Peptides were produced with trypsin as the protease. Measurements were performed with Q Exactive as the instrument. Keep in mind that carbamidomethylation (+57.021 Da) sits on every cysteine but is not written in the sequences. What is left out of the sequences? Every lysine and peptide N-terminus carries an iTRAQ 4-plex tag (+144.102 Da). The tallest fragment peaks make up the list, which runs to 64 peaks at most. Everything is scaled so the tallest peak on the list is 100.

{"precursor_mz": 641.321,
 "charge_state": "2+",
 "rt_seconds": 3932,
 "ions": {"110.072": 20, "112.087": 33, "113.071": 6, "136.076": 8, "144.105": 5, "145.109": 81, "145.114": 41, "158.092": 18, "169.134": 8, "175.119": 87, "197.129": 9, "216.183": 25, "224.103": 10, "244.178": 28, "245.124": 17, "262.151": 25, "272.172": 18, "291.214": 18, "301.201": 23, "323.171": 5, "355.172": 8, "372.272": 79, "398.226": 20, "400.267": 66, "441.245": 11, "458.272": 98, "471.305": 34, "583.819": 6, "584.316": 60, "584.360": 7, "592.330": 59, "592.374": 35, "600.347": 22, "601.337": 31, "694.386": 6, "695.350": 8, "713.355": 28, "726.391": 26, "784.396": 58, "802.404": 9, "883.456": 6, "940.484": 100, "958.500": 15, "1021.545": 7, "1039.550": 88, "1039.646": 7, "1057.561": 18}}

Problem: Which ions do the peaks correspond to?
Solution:
175.119	y1 +R
262.151	y2 +S
458.272	y4 +PV
244.178	b1 +V
301.201	b2 +G
400.267	b3 +V
471.305	b4 +A
600.347	b5 +E
158.092	y1-NH3
245.124	y2-NH3
441.245	y4-NH3
584.316	y6-H3PO4
713.355	y7-H3PO4
784.396	y8-H3PO4
883.456	y9-H3PO4
940.484	y10-H3PO4
726.391	b7-H3PO4
216.183	a1
372.272	a3
592.330	prec-H3PO4^2+
169.134	internal PV-CO
197.129	internal PV
112.087	Imm-R-NH3
145.109	whole tag

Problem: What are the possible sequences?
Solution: VGVAEGS[Phospho]PVSR (99%)